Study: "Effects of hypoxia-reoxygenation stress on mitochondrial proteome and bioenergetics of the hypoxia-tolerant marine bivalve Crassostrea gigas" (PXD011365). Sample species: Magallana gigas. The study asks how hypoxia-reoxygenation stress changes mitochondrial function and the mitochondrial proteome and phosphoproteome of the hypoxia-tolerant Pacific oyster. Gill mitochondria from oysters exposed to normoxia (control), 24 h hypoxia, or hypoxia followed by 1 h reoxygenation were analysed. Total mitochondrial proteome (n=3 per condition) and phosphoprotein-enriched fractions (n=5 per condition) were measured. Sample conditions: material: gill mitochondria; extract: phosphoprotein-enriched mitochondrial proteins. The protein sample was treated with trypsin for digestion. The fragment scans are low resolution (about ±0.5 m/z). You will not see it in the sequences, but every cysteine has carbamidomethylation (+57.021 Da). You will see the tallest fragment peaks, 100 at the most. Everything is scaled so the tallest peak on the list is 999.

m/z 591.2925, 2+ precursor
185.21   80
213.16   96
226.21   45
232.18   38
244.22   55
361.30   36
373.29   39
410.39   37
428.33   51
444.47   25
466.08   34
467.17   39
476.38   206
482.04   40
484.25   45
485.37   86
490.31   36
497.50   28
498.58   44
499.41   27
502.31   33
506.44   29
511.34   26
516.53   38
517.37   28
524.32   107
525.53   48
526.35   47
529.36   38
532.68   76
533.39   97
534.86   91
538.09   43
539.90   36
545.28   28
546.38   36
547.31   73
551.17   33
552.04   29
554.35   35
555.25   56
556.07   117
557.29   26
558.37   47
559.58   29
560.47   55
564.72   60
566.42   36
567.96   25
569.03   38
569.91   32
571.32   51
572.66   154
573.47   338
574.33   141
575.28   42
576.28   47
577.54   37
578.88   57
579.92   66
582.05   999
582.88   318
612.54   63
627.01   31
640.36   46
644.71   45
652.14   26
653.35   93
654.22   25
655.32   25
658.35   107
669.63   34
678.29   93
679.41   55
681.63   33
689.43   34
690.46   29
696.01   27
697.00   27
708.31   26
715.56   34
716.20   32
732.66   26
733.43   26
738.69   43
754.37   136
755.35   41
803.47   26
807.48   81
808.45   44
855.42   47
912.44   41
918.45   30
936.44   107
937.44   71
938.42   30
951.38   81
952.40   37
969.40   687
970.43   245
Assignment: LVGGTTEYEGR
Assignment confidence: 0.50
Alternative assignments: IVGGTTEYEGR (confidence 0.50)
Measured neutral mass: 1180.570 Da
Assigned peaks for the first candidate:
- y2, 232.18
- y3, 361.30
- y4, 524.32
- y5, 653.35
- y6, 754.37
- y7, 855.42
- y8, 912.44
- y9, 969.40
- y9^2+, 485.37
- y10^2+, 534.86
- b2, 213.16
- b6, 529.36
- b7, 658.35
- y9-18, 951.38
- y9-18^2+, 476.38
- b6-18, 511.34
- b7-18, 640.36
- b8-18, 803.47
- a2, 185.21
- parent-18^2+, 582.05
- y5 isotope, 654.22
- y6 isotope, 755.35
- y9 isotope, 970.43